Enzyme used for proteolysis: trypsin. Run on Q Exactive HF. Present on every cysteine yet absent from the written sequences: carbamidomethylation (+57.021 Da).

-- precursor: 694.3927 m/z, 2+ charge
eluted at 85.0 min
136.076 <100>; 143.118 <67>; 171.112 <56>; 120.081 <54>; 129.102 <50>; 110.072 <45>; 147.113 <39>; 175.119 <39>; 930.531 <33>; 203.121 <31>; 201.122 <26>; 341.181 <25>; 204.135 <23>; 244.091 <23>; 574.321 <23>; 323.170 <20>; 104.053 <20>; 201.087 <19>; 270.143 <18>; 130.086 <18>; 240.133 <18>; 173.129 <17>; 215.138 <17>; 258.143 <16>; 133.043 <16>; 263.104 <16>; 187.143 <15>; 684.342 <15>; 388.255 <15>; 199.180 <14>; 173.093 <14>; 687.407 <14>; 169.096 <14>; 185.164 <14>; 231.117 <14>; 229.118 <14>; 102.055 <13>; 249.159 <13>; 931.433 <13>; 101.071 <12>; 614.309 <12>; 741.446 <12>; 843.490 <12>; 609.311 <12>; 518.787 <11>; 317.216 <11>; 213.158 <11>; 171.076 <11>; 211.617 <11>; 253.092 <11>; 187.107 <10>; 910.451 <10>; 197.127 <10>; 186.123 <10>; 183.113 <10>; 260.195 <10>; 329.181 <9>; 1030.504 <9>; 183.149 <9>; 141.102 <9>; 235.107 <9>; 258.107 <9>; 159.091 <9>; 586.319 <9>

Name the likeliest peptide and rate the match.
AVSTVSGVLGEAIGK - very high, 99%

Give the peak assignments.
{"102.055": "E immonium", "129.102": "y1-H2O", "130.086": "y1-NH3", "143.118": "a2", "147.113": "y1", "171.112": "b2", "186.123": "y2-H2O", "187.107": "y2-NH3", "204.135": "y2", "240.133": "b3-H2O", "258.107": "int(GEA)", "258.143": "b3", "317.216": "y3", "341.181": "b4-H2O", "388.255": "y4", "574.321": "y6", "687.407": "y7", "843.490": "y9", "930.531": "y10"}

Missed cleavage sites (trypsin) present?
No.

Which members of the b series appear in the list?
b2 and b3.

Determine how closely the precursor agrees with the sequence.
The error is -0.7 ppm relative to the theoretical m/z of 694.3932.